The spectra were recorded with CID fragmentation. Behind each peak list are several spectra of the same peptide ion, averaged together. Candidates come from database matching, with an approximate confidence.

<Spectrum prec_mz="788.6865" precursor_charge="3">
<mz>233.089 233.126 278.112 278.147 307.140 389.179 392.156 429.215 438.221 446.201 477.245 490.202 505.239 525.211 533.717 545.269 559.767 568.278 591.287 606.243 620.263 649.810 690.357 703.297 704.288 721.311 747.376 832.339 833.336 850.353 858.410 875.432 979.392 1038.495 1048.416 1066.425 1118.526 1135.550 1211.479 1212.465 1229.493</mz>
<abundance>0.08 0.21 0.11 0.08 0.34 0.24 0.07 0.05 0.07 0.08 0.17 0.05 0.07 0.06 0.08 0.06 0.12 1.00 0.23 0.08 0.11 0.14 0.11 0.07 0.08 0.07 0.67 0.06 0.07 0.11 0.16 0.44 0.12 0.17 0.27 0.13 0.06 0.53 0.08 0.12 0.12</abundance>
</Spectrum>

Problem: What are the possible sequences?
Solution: YNGGLDTEESYPYQGVNGIC[+57.0215]K [very high]

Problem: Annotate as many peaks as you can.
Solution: b2 (278.112); y2 (307.140); int(PYQ) (389.179); b4 (392.156); y8++ (438.221); int(PYQG) (446.201); y4 (477.245); b5 (505.239); int(PYQGV) (545.269); y10-NH3++ (559.767); y10++ (568.278); y5 (591.287); b6 (620.263); y11++ (649.810); y6 (690.357); b7-H2O (703.297); b7-NH3 (704.288); b7 (721.311); y7 (747.376); b8-H2O (832.339); b8 (850.353); y8-NH3 (858.410); y8 (875.432); b9 (979.392); y9 (1038.495); b10-H2O (1048.416); b10 (1066.425); y10-NH3 (1118.526); y10 (1135.550); b11-H2O (1211.479); b11-NH3 (1212.465); b11 (1229.493)